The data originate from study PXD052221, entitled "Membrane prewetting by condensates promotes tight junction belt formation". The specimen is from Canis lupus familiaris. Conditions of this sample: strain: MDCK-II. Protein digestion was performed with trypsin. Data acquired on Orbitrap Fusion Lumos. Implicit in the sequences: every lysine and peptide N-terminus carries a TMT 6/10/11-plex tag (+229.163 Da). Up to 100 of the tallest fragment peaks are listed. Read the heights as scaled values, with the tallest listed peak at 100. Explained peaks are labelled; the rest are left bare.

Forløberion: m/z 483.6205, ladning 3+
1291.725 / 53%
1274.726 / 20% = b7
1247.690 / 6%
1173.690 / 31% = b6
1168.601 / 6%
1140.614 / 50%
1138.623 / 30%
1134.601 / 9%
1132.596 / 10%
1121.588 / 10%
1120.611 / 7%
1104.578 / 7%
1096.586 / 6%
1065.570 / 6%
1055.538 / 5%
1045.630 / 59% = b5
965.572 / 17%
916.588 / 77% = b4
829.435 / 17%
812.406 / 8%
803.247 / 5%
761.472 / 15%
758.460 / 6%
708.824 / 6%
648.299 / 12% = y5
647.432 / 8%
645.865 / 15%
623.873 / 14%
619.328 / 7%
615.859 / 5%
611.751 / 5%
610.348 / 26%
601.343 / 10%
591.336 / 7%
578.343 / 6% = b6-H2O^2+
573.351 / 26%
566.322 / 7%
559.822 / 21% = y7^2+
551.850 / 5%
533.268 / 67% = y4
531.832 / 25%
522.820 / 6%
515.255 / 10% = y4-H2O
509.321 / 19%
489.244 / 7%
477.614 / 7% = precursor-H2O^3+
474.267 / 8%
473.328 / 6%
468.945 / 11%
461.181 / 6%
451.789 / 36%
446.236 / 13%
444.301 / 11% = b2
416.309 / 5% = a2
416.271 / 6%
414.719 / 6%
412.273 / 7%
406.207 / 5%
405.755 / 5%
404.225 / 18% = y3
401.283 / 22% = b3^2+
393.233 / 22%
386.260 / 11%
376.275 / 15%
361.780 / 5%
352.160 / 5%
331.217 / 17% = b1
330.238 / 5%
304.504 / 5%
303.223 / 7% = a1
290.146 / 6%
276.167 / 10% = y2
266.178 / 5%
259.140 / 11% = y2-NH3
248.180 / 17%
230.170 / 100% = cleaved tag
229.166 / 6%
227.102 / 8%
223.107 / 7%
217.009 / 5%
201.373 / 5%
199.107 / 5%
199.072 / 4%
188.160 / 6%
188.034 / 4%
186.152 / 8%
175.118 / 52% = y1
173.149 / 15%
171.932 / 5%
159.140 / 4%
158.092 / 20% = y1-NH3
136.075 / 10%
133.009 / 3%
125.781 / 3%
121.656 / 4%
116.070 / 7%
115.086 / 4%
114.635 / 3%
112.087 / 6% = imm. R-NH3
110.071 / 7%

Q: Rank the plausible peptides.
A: TLKDEQTR, probability 99%

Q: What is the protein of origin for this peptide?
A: Serine/threonine-protein kinase TAO3 (TAOK3, A0A8C0SX07), residues 756 to 763.

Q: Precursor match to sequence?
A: The calculated m/z is 483.6206, so the error is -0.3 ppm.